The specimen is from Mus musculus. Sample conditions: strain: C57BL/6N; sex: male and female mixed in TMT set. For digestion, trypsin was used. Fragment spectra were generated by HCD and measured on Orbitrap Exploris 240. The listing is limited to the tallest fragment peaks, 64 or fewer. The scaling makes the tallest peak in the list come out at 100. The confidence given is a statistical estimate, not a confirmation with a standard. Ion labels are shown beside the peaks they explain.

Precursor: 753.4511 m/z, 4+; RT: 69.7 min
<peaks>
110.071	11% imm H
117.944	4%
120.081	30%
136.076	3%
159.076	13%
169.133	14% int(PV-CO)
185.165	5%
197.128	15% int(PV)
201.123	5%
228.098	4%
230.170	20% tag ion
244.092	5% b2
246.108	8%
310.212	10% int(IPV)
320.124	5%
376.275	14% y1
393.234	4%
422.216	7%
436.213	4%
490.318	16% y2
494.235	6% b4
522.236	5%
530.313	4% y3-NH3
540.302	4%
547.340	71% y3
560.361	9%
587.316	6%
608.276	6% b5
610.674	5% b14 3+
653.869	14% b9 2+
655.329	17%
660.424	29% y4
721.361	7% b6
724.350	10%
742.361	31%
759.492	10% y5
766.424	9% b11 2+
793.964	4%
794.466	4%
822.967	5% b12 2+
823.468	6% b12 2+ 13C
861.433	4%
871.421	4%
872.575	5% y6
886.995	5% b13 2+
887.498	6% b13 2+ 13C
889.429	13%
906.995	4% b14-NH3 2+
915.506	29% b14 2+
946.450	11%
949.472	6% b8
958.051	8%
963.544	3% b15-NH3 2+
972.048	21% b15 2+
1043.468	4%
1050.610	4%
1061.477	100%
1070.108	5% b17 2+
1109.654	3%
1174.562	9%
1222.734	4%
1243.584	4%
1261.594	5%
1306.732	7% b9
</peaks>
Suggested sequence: NELHNLLDK(tmt)PQLQGIPVLVLGNK(tmt) (99%)
Mass error: +0.3 ppm
Intensity explained: 51%
Measured neutral mass: 3009.775 Da
Order not fixed by the main ion series: N1-E2, L3-H4, L7-D8, P10-Q11, P16-V17